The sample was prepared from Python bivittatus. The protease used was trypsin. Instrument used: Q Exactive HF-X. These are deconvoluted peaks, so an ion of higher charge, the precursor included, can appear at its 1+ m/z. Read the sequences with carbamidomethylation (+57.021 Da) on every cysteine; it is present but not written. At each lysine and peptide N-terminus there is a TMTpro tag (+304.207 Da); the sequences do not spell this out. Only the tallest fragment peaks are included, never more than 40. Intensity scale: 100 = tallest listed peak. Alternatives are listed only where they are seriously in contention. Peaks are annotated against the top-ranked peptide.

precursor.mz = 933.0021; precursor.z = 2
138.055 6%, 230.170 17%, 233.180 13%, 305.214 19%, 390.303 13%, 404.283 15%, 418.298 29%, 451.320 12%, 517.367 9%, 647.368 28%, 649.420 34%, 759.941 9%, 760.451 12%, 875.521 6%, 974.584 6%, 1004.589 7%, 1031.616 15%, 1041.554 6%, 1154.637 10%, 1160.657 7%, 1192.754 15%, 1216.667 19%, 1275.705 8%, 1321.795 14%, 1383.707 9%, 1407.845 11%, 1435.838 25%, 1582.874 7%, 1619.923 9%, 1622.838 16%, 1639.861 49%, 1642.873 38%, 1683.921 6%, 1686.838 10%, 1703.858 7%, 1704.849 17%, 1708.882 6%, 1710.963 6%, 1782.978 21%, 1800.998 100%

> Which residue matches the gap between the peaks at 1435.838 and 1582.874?
A gap of 147.036 fits methionine (M) with oxidation, residue mass 147.035.

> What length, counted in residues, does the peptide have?
Length: 10 residues.

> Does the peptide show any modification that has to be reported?
Yes. Reportable: oxidation on M8.

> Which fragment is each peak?
418.298 b1 +I, 647.368 b3 +ND, 760.451 b4 +L, 1192.754 b5 +K, 1321.795 b6 +E, 1435.838 b7 +N, 1582.874 b8 +M[Oxidation], 1683.921 b9 +T, 1041.554 y6-CH4SO, 1154.637 y7-CH4SO, 1383.707 y9-CH4SO, 1619.923 b9-CH4SO, 390.303 a1, 1407.845 a7, 305.214 tag ion

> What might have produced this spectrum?
INDLKENM[Oxidation]TY
Estimated probability: 99%
Not ruled out: none

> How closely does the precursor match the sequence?
The calculated m/z comes out at 933.0021, for an error of -0.1 ppm.

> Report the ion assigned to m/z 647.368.
That's b3 at m/z 647.368, in other words the first 3 residues (IND), charge 1+.

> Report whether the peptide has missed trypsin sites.
It contains 1, located after K5.

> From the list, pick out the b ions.
b1, b3, b4, b5, b6, b7, b8 and b9.